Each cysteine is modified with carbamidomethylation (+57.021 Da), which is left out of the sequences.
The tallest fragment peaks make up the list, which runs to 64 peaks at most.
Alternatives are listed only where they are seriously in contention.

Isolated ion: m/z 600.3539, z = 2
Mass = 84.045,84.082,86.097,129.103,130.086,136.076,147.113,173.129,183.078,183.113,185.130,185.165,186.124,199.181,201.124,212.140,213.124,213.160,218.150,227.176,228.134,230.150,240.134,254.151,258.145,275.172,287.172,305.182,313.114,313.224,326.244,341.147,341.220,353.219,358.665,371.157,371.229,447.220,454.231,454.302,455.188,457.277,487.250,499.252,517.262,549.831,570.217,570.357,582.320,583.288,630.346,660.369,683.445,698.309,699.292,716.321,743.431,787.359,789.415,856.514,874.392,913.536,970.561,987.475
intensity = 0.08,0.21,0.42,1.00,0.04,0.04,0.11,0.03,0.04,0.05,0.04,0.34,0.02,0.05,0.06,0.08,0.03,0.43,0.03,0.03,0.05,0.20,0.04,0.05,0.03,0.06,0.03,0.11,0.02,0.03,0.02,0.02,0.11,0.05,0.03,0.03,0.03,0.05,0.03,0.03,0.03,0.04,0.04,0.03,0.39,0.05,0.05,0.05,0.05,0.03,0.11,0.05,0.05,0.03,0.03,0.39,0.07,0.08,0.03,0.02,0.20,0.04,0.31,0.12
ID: TKGGLIIPDSAK, confident
Modified residues: none | Elemental formula: C53H94N14O17 | Theoretical neutral mass: 1198.6921 Da | Matched intensity: 57% | Cleavages seen: 10 of 11 | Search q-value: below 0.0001 | From protein: Co-chaperonin GroES (groES, Q9Z463) | Position in protein: 21-32 | Taxon: Paracoccus denitrificans | Order not shown by the fragments: P8-D9
Fragment ions: 129.10 (y1-H2O), 86.10 (imm L/I), 517.26 (y5), 970.56 (y10), 84.08 (imm K-NH3), 230.15 (b2), 630.35 (y6), 147.11 (y1), 341.22 (internal GGLI), 305.18 (y3), 212.14 (b2-H2O), 743.43 (y7), 201.12 (y2-NH3), 549.83 (y11++), 228.13 (internal GGL), 683.45 (b7), 570.36 (b6), 913.54 (y9), 130.09 (y1-NH3), 457.28 (b5), 287.17 (b3), 218.15 (y2), 499.25 (y5-H2O), 213.12 (b2-NH3), 371.16 (internal PDSA), 856.51 (y8)
Likely interfering peptide: VLISAPGDNADK, charge 2, m/z 600.32; its peaks: 213.16 (b2), 326.24 (b3), 447.22 (y4), 716.32 (y7), 787.36 (y8), 874.39 (y9), 987.48 (y10)

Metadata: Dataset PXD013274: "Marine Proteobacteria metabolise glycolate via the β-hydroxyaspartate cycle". Sample from Paracoccus denitrificans PD1222. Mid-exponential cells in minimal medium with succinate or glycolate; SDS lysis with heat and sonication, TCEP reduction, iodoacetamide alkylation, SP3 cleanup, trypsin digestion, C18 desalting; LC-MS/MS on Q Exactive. Digestion: trypsin. Data were collected on Q Exactive.